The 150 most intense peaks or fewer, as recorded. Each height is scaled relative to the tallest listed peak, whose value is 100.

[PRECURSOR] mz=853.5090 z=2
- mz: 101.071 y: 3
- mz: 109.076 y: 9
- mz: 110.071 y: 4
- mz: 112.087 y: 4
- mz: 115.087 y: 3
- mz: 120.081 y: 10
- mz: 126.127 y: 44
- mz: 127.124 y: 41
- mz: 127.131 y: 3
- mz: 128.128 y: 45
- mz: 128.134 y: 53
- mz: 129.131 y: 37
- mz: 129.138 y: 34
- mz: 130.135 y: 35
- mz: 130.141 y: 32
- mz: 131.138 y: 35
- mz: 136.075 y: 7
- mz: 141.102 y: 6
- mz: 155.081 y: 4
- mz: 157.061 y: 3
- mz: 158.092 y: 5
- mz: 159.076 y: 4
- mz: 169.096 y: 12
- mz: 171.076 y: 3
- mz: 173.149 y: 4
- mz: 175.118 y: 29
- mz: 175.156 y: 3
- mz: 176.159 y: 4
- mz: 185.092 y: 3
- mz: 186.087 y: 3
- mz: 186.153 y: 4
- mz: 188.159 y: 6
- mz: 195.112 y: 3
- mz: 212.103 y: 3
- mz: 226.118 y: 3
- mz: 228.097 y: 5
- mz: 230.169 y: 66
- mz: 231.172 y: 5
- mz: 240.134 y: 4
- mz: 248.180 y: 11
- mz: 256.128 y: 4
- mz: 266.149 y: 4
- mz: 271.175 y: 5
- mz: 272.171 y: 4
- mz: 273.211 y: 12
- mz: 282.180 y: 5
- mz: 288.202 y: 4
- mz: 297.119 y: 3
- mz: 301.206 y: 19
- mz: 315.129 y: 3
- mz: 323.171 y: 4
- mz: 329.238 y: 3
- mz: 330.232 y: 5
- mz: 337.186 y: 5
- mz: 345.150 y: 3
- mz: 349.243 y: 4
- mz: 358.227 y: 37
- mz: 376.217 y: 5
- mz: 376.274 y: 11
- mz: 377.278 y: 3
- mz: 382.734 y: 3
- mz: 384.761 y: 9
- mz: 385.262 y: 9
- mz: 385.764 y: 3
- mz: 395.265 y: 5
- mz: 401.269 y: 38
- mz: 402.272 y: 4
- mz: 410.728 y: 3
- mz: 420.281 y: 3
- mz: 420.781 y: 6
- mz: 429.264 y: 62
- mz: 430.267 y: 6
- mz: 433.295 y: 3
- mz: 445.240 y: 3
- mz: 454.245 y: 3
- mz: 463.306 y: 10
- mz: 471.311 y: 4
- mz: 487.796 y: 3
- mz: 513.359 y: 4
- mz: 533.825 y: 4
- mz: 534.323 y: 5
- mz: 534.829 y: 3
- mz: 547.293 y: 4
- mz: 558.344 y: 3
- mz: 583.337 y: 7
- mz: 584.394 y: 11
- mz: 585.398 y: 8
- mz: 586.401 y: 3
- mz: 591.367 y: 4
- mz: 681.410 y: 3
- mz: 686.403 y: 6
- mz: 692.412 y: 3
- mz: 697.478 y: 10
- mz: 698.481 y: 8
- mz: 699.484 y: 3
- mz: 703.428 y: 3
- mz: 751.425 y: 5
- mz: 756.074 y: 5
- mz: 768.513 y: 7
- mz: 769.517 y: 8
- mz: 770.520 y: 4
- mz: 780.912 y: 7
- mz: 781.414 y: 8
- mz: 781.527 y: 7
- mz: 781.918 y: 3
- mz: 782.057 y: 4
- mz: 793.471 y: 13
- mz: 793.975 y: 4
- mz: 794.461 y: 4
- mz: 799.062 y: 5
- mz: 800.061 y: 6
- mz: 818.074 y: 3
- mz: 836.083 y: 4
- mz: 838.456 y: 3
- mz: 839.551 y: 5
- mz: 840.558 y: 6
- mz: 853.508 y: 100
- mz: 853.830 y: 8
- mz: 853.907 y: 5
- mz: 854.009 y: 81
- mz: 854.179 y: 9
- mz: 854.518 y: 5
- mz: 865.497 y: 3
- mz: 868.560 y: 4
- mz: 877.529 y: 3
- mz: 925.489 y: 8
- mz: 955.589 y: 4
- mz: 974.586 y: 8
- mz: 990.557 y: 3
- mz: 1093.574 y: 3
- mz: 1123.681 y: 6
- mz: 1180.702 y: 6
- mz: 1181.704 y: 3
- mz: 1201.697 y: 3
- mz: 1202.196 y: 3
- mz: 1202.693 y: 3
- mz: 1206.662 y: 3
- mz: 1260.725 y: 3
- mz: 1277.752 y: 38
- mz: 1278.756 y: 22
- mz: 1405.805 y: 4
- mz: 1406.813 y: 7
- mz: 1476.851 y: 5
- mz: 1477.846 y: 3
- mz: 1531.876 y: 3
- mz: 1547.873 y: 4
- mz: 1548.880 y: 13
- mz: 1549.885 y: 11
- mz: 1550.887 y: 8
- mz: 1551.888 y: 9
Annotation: {"175.118": "y1+", "288.202": "y2+", "781.527": "y7+", "868.560": "y8+", "955.589": "y9+", "1123.681": "y11+", "1180.702": "y12+", "1277.752": "y13+", "1405.805": "y15+", "301.206": "b1+", "358.227": "b2+", "429.264": "b3+", "583.337": "b5+", "751.425": "b7+", "838.456": "b8+", "925.489": "b9+", "1093.574": "b11+", "1206.662": "b12+", "158.092": "y1-NH3+", "271.175": "y2-NH3+", "1260.725": "y13-NH3+", "273.211": "a1+", "330.232": "a2+", "401.269": "a3+", "853.508": "prec++", "226.118": "int GAP", "256.128": "int PAS", "282.180": "int PAL", "323.171": "int APGP", "395.265": "int PALL", "112.087": "R-NH3 immonium", "230.169": "cleaved tag", "126.127": "reporter", "127.124": "reporter", "127.131": "reporter", "128.128": "reporter", "128.134": "reporter", "129.131": "reporter", "129.138": "reporter", "130.135": "reporter", "130.141": "reporter", "131.138": "reporter", "231.172": "cleaved tag iso1", "402.272": "a3+ iso1", "430.267": "b3+ iso1", "854.009": "prec++ iso1", "1181.704": "y12+ iso1", "1278.756": "y13+ iso1", "1406.813": "y15+ iso1"}
Top candidate: [+229.1629]-AGAPGPASSPALLVLR
Estimated confidence: 0.99
Next best: none in contention
PTMs: a TMT 6/10/11-plex tag on the N-terminus; Elemental formula: C74[13C]4H133N20[15N]O21; Theoretical neutral mass: 1705.0089 Da; Precursor mass error: -3.2 ppm; Intensity explained: 66%; Bond coverage: 12 of 15; Species: Mus musculus; Observed mass: 1705.003 Da; Order not shown by the fragments: P6-A7, P10-A11, L13-V14

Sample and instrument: The biological material was derived from Mus musculus. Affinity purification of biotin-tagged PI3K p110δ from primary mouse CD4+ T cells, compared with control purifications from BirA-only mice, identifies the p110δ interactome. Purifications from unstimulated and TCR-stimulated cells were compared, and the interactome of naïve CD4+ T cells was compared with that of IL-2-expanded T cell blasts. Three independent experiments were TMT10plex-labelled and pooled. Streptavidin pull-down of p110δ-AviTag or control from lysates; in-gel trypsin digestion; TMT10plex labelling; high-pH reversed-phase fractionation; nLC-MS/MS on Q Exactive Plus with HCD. The proteins underwent trypsin digestion. Fragment spectra were generated by HCD and measured on Q Exactive Plus.